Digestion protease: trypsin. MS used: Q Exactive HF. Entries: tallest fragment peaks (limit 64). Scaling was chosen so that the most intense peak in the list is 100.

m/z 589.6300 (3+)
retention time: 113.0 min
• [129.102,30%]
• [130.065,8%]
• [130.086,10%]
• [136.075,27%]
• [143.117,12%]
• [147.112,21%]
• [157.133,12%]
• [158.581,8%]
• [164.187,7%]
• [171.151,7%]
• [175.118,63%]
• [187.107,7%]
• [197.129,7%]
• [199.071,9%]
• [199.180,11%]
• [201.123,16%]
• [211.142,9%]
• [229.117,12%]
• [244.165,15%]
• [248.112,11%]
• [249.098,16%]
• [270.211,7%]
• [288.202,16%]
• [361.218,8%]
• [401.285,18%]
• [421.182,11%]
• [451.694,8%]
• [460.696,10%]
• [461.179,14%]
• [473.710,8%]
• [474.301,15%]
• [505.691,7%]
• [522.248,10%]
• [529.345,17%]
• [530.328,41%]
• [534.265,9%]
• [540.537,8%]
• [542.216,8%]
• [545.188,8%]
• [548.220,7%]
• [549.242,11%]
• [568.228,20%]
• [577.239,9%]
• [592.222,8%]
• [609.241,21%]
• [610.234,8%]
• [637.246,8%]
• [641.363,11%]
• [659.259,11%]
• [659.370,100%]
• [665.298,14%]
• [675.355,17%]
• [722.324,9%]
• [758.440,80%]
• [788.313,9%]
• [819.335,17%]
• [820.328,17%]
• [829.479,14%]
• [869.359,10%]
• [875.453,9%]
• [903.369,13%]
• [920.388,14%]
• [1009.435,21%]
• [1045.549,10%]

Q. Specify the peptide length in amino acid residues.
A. It has 15 residues.

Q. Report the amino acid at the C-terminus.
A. Arginine (R).

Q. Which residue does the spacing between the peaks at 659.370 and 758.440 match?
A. A residue mass of 99.068, that of valine (V), matches the observed gap of 99.070.

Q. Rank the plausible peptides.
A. {"QHPDMIDTAVEELLR": "99%"}

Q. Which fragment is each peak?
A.
175.12	y1
201.12	internal ID-CO
229.12	internal ID
248.11	b2-H2O
249.10	b2-NH3
288.20	y2
401.29	y3
460.70	b8-H2O++
461.18	b4-NH3
530.33	y4
592.22	b5-NH3
609.24	b5
641.36	y5-H2O
659.37	y5
722.32	b6
758.44	y6
819.34	b7-H2O
820.33	b7-NH3
829.48	y7
920.39	b8-H2O
1009.44	b9
1045.55	y9

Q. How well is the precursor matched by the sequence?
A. The error is +0.7 ppm relative to the theoretical m/z of 589.6296.

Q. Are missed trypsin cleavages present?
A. No missed sites.

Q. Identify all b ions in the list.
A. b5, b6 and b9.

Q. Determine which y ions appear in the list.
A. y1, y2, y3, y4, y5, y6, y7 and y9.